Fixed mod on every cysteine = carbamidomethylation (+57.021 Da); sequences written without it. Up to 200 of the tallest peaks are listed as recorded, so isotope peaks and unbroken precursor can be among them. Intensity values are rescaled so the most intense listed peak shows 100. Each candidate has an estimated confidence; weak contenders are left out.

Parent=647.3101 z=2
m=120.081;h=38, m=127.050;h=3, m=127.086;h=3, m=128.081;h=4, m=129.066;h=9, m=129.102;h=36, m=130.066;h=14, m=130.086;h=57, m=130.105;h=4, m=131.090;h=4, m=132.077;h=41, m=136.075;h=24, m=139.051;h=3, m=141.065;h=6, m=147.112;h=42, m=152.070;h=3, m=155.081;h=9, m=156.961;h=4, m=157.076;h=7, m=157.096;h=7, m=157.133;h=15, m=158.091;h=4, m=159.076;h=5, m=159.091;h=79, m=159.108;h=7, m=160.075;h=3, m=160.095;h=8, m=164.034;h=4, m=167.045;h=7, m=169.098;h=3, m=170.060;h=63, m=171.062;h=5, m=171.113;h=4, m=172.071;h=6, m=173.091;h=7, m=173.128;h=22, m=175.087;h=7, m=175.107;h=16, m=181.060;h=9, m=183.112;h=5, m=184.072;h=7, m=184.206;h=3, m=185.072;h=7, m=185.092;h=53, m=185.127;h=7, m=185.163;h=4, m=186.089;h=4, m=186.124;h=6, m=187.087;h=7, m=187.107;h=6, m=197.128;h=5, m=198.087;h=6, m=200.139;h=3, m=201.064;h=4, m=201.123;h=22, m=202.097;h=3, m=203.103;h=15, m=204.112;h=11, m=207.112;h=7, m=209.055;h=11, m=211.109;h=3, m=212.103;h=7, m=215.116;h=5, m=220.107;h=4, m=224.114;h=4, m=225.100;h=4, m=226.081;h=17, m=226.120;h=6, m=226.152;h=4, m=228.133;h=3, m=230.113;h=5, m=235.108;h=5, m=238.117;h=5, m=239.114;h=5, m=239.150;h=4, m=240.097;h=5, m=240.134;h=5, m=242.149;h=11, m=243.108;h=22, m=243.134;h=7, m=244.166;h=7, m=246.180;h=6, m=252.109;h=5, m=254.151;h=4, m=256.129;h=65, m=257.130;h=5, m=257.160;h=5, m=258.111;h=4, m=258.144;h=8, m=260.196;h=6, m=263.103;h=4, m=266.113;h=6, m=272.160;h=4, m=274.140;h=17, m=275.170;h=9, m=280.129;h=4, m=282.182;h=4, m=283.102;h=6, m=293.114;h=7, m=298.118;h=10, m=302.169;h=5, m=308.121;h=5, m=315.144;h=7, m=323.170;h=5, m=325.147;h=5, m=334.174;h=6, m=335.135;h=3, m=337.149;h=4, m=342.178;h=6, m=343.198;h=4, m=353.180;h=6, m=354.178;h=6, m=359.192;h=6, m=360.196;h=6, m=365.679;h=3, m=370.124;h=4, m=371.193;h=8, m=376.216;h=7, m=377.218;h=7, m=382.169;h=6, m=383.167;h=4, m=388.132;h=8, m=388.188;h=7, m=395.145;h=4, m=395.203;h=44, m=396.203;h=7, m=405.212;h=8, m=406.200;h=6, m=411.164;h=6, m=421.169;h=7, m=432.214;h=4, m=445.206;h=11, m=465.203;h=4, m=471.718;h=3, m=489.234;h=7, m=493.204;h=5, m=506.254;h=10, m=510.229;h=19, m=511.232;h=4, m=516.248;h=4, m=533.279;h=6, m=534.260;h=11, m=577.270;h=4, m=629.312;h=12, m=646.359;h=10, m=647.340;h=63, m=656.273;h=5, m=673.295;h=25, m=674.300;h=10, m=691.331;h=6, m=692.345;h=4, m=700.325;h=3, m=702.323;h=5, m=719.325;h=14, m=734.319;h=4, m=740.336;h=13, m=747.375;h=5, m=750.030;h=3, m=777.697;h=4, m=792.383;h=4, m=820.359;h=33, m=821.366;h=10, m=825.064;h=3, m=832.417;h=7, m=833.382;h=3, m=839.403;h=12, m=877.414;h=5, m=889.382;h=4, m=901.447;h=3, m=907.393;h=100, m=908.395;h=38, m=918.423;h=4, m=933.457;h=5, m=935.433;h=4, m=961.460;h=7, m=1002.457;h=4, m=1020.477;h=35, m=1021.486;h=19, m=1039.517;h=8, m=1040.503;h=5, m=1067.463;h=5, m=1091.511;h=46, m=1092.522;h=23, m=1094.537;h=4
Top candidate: TTALSFYDGYR (almost certain)
Modifications: none | Elemental formula: C59H84N14O19 | Theoretical neutral mass: 1292.6037 Da | Error: +1.5 ppm | Intensity explained: 34% | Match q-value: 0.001 | Organism: Homo sapiens | Termini: one end was not made by the enzyme
Peak identities:
| m/z | ion |
|---|---|
| 120.081 | imm(F) |
| 136.075 | imm(Y) |
| 158.091 | y1-NH3+ |
| 175.107 | a2+ |
| 185.092 | b2-H2O+ |
| 203.103 | b2+ |
| 254.151 | internal ALS-H2O |
| 256.129 | b3-H2O+ |
| 257.130 | b3-H2O+ isotope |
| 272.160 | internal ALS |
| 274.140 | b3+ |
| 337.149 | y5++ |
| 395.203 | y3+ |
| 396.203 | y3+ isotope |
| 493.204 | y4-NH3+ |
| 510.229 | y4+ |
| 511.232 | y4+ isotope |
| 656.273 | y5-NH3+ |
| 673.295 | y5+ |
| 674.300 | y5+ isotope |
| 820.359 | y6+ |
| 821.366 | y6+ isotope |
| 889.382 | y7-H2O+ |
| 907.393 | y7+ |
| 908.395 | y7+ isotope |
| 1002.457 | y8-H2O+ |
| 1020.477 | y8+ |
| 1021.486 | y8+ isotope |
| 1091.511 | y9+ |
| 1092.522 | y9+ isotope |

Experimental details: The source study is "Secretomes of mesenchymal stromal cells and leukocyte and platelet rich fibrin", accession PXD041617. In terms of species, the sample is from Homo sapiens. Conditions of this sample: material: L-PRF conditioned medium; extract: conditioned medium, 3 kDa ultrafiltration. The peptides come from proteins digested with trypsin. Instrument: LTQ Orbitrap Elite (fragmentation by HCD).